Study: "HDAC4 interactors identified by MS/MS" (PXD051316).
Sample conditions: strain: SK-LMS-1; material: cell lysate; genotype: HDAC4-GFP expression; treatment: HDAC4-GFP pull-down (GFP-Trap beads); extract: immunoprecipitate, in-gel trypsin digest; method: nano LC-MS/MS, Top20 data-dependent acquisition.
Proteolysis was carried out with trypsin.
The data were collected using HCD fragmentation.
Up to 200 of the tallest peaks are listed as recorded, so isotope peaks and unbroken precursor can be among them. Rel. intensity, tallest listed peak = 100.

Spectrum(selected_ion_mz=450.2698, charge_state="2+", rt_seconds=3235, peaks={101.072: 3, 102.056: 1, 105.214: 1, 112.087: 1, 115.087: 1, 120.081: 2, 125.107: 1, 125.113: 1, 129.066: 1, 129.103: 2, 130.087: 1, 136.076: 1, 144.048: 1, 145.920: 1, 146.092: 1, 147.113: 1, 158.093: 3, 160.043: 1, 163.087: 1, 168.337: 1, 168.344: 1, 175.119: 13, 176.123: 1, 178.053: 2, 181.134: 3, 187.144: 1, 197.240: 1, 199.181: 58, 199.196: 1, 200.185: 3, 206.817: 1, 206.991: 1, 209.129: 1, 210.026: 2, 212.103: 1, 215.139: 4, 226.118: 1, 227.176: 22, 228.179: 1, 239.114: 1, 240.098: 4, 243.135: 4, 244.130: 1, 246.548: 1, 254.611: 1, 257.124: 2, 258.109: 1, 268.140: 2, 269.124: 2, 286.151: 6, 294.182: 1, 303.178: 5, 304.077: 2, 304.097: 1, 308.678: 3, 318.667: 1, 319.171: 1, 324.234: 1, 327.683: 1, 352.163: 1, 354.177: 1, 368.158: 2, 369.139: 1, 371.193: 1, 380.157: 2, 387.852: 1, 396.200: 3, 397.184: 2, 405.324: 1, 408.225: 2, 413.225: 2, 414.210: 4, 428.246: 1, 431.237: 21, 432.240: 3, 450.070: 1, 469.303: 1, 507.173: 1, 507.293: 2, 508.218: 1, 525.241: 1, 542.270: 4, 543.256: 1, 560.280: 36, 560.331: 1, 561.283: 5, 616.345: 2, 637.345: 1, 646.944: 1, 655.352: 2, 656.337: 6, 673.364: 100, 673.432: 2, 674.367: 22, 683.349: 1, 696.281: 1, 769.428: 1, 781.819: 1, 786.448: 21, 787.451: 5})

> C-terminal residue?
Arginine, i.e. R.

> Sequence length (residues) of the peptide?
Length: 7 residues.

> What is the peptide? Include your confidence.
1. LLLEQQR 99%

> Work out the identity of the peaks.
{"673.36": "y5", "199.18": "a2", "560.28": "y4", "227.18": "b2", "674.37": "y5+i", "786.45": "y6", "431.24": "y3", "175.12": "y1", "286.15": "y2-NH3", "656.34": "y5-NH3", "787.45": "y6+i", "303.18": "y2", "561.28": "y4+i", "243.14": "internal-LE", "215.14": "internal-LE-CO", "240.10": "internal-EQ-H2O", "542.27": "y4-H2O", "414.21": "y3-NH3", "200.19": "a2+i", "158.09": "y1-NH3", "101.07": "imm Q", "432.24": "y3+i", "655.35": "y5-H2O", "413.23": "y3-H2O", "257.12": "internal-QQ", "228.18": "b2+i", "371.19": "internal-LEQ", "112.09": "imm R-NH3", "543.26": "y4-NH3", "769.43": "y6-NH3", "258.11": "internal-EQ", "469.30": "b4", "176.12": "y1+i", "102.06": "imm E"}

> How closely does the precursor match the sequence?
m/z (calc) = 450.2691; error = +1.6 ppm.

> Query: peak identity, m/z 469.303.
Ion b4 is the peak at m/z 469.303: the first 4 residues (LLLE), charge 1+.